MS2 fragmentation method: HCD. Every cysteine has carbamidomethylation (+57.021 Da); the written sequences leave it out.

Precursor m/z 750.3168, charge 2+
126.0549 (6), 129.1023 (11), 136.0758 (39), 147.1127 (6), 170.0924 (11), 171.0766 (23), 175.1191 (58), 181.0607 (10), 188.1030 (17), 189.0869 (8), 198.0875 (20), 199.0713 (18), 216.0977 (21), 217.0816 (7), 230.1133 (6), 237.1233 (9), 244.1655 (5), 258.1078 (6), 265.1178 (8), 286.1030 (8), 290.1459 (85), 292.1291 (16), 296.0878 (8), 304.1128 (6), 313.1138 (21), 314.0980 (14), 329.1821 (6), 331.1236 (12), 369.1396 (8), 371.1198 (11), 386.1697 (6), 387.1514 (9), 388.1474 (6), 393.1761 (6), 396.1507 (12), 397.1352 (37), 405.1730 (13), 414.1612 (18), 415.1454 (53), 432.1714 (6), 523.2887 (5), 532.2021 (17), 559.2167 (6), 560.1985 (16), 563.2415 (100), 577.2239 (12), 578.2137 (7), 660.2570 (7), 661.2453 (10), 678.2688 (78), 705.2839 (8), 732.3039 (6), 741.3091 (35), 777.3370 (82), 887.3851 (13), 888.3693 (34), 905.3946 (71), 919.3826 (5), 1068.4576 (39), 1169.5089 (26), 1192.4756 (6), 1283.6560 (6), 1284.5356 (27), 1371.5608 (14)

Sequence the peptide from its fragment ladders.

For the precursor at m/z 750.3168 in charge state 2+, the neutral mass is 1498.619 Da.

y series | from C-terminus | start H2O + H+ (19.018):
y1 175.1191: +156.1013 = R
y2 290.1459: +115.0268 = D
y3 405.1730: +115.0271 = D
y5 563.2415: +158.0685 = possibly A + S, or G + T (order not shown)
y6 678.2688: +115.0273 = D
y7 777.3370: +99.0682 = V
y8 905.3946: +128.0576 = Q
y9 1068.4576: +163.0630 = Y
y10 1169.5089: +101.0513 = T
y11 1284.5356: +115.0267 = D
y12 1371.5608: +87.0252 = S
From the last y ion to the intact peptide (MH+): 128.07 = Q

b ions, from the N-terminus, starting at a proton (1.007):
b2 216.0977: +215.0904 = possibly N + T, or Q + S (order not shown)
b3 331.1236: +115.0259 = D
b4 432.1714: +101.0478 = T

These steps get as far as QSDTYQVD[158.0685 Da]DDR, leaving the gaps open.

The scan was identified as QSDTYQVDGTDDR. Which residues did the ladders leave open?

GT weighs 158.069, for the gap of 158.0685.
Whole peptide: calculated 1498.617 Da, measured 1498.619.

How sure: very strong
Peak annotations:
136.08: imm. Y
175.12: y1
188.10: a2
189.09: int. DT-CO
198.09: b2-H2O
199.07: b2-NH3
216.10: b2
217.08: int. DT
237.12: int. TY-CO
265.12: int. TY
286.10: int. SDT-H2O
290.15: y2
292.13: int. YQ
304.11: int. SDT
313.11: b3-H2O
314.10: b3-NH3
331.12: b3
388.15: y3-NH3
393.18: int. TYQ
405.17: y3
414.16: b4-H2O
415.15: b4-NH3
432.17: b4
563.24: y5
577.22: b5-H2O
578.21: b5-NH3
660.26: y6-H2O
661.25: y6-NH3
678.27: y6
705.28: b6-H2O
741.31: p-H2O++
777.34: y7
887.39: y8-H2O
888.37: y8-NH3
905.39: y8
919.38: b8-H2O
1068.46: y9
1169.51: y10
1192.48: b11-H2O
1284.54: y11
1371.56: y12